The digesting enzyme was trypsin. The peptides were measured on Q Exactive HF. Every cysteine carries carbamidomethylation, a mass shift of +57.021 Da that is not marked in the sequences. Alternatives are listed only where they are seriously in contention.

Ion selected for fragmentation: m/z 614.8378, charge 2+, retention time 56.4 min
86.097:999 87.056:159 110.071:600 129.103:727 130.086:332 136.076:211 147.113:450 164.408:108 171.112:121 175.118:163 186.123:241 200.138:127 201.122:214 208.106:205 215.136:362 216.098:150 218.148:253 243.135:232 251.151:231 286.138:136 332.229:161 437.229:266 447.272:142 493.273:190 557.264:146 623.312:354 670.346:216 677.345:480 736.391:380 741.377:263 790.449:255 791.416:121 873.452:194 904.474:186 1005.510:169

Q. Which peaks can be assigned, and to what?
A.
- imm(L/I), 86.097
- y(1)-H2O, 129.103
- imm(H), 110.071
- y(1), 147.113
- y(7), 736.391
- a(2), 215.136
- y(6), 623.312
- y(1)-NH3, 130.086
- y(8)++, 437.229
- y(2), 218.148
- b(2), 243.135
- y(2)-NH3, 201.122
- imm(Y), 136.076
- y(8), 873.452
- b(4), 493.273
- imm(N), 87.056
- y(2)-H2O, 200.138
- int. LG, 171.112

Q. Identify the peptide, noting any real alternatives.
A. ELLHLGNYAAK (prob. 99%)